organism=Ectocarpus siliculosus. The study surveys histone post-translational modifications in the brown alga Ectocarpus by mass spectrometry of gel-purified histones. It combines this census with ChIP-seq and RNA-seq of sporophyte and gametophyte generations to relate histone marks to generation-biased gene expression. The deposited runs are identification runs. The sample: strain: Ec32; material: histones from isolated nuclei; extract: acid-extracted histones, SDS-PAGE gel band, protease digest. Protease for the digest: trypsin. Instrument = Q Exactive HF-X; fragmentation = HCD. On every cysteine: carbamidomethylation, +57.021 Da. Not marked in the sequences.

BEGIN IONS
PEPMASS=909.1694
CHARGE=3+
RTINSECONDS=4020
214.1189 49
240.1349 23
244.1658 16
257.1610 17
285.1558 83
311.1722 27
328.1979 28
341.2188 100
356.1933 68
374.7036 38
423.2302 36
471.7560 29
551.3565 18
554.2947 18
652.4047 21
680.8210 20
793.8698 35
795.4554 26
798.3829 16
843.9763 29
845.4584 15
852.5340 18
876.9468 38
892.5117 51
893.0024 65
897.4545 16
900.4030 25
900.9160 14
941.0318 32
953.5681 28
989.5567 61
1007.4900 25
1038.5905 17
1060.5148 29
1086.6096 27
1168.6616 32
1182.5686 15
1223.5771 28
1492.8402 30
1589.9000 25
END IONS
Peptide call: AAAAAPTPPPPPPPPQVSQTTVTPLPPK [0.99]
PTMs: none
Formula: C126H201N31O36
Theoretical neutral mass: 2724.4851 Da
Bonds covered: 16 of 27
Protein: Uncharacterized protein (Esi_0020_0173, D8LI03)
Location: 53-80
Species: Ectocarpus siliculosus
Observed mass: 2724.486 Da
Stretches of unproven order: P6-T7, P15-V17, S18-Q19, T20-V22, P24-L25, P27-K28
Assigned peaks: 214.12 (b3), 240.13 (int(AAP)), 244.17 (y2), 257.16 (a4), 285.16 (b4), 311.17 (int(AAAP)), 328.20 (a5), 341.22 (y3), 356.19 (b5), 551.36 (y5), 554.29 (b7), 652.40 (y6), 795.46 (y15++), 843.98 (y16++), 845.46 (b10), 892.51 (y17++), 941.03 (y18++), 953.57 (y9), 989.56 (y19++), 1086.61 (y21++), 1168.66 (y11), 1492.84 (y14), 1589.90 (y15)